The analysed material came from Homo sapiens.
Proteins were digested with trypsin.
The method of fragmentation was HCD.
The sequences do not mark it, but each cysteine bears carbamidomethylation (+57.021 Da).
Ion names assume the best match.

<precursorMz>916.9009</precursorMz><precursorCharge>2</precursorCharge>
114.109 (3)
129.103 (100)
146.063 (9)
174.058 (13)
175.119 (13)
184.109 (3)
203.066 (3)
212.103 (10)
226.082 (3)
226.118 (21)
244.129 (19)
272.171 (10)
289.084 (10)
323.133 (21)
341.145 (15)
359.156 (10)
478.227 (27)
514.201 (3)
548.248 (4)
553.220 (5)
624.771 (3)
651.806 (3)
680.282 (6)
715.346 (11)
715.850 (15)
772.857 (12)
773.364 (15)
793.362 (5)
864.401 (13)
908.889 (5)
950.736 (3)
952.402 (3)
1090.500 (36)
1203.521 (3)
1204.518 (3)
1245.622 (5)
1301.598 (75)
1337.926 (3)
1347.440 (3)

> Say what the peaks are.
a1 at 146.063; b1 at 174.058; y1 at 175.119; int. PN-CO at 184.109; int. SD at 203.066; int. PN at 212.103; int. DK at 244.129; b2 at 289.084; int. NPE-H2O at 323.133; int. NPE at 341.145; int. DDK at 359.156; y4 at 478.227; b4-H2O at 514.201; y6 at 680.282; y13++ at 715.346; y13++ isotope at 715.850; y14++ at 772.857; y14++ isotope at 773.364; y7 at 793.362; y8 at 864.401; y10 at 1090.500; y12 at 1301.598

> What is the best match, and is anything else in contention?
- [+42.0106]-MDDKPNPEALSDSSER 99%

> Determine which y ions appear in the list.
y1, y4, y6, y7, y8, y10, y12, y13 and y14.

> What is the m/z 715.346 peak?
Ion y13++ is the peak at m/z 715.346: the last 13 residues (KPNPEALSDSSER), charge 2+.

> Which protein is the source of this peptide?
Manganese-dependent ADP-ribose/CDP-alcohol diphosphatase (ADPRM, Q3LIE5), residues 1 to 16.